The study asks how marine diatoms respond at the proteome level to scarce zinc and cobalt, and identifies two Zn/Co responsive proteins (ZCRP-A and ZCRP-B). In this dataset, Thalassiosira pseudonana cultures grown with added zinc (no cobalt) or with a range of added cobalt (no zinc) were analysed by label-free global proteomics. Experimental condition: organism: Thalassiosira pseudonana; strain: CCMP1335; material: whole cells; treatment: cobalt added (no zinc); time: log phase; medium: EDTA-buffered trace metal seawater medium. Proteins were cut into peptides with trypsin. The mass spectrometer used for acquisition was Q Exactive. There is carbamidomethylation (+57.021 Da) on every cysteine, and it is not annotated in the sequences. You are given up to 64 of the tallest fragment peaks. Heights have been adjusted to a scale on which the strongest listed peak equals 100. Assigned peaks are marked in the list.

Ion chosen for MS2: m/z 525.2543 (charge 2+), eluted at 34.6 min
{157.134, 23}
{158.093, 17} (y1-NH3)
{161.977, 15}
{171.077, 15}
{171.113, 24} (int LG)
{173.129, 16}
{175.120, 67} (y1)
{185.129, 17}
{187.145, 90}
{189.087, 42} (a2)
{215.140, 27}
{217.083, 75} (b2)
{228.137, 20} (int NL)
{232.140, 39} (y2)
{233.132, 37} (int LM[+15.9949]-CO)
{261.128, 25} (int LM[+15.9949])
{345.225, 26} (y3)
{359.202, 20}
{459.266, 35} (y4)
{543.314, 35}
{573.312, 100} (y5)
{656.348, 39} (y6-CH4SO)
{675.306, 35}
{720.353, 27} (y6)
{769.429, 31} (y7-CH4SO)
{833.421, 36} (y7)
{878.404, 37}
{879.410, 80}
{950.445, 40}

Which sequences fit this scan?
SELM[+15.9949]NNLGR, confident, 99%

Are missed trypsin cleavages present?
The peptide contains none.

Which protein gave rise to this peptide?
Heat shock protein (THAPSDRAFT_268500, B8BY36, Thalassiosira pseudonana), residues 152 to 160.

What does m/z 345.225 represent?
m/z 345.225 is assigned as y3, that is, the last 3 residues (LGR), charge 1+.

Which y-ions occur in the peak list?
y1, y2, y3, y4, y5, y6 and y7.